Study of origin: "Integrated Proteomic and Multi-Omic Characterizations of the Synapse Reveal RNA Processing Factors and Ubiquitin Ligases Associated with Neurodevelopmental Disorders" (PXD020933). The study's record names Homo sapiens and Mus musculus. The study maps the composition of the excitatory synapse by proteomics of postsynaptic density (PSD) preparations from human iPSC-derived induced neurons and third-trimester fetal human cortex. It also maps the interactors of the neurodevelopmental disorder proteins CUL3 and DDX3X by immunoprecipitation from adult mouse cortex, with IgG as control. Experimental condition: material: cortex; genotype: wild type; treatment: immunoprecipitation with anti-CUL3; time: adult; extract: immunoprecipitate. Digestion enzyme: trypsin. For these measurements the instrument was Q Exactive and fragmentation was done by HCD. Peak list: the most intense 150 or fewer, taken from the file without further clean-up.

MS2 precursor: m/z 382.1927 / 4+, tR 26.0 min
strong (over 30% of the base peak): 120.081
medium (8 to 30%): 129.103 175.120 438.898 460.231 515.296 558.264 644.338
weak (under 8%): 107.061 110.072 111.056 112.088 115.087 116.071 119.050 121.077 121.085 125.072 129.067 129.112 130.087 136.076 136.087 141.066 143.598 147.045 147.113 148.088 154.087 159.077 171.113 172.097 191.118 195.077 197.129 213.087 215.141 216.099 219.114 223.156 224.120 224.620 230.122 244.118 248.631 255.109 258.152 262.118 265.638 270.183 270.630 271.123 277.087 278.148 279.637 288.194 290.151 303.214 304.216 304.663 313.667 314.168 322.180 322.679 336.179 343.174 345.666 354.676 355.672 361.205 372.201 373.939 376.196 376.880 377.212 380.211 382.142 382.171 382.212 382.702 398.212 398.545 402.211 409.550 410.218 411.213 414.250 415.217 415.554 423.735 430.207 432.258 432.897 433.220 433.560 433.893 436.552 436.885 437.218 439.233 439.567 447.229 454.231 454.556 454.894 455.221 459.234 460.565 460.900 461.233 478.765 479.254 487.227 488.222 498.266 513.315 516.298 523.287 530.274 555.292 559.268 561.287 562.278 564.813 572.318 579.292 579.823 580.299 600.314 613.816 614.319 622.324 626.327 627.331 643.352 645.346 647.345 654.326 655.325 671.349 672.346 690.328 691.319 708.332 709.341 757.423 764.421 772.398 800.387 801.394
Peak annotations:
112.088,imm R-NH3
120.081,imm F
121.085,imm F 13C
143.598,y(2)-NH3++
175.120,y(1)+
191.118,a(2)+
216.099,internal SQ
219.114,b(2)+
258.152,y(4)-CH4SO++
277.087,internal EM[+15.9949]
290.151,y(4)++
303.214,y(2)+
304.216,y(2)+ 13C
343.174,internal ADR
345.666,y(5)-H2O++
354.676,y(5)++
372.201,internal RSQ
398.212,y(9)+++
398.545,y(9)+++ 13C
402.211,y(6)-H2O++
411.213,y(6)++
414.250,y(3)-H2O+
430.207,internal ADRS
432.258,y(3)+
436.552,y(10)+++
436.885,y(10)+++ 13C
437.218,y(10)+++ 13C2
460.231,y(11)+++
460.565,y(11)+++ 13C
460.900,y(11)+++ 13C2
461.233,y(11)+++ 13C3
487.227,internal DRSQ
515.296,y(4)-CH4SO+
516.298,y(4)-CH4SO+ 13C
561.287,y(4)-H2O+
579.292,y(4)+
580.299,y(4)+ 13C
622.324,y(10)-CH4SO++
644.338,y(5)-CH4SO+
645.346,y(5)-CH4SO+ 13C
654.326,y(10)++
690.328,y(5)-H2O+
708.332,y(5)+
709.341,y(5)+ 13C
757.423,y(6)-CH4SO+
Peptide: FADRSQLEM[+15.9949]EKR
Chance of being right: 99%
PTMs: oxidation on M9
Elemental formula: C63H104N20O22S
Precursor error: +4.1 ppm
Matched intensity: 54%
Bond coverage: 9 of 11
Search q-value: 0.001
Source protein: Protein phosphatase 1 regulatory subunit 12A (Ppp1r12a, Q9DBR7)
Order not fixed by the main ion series: R4-Q6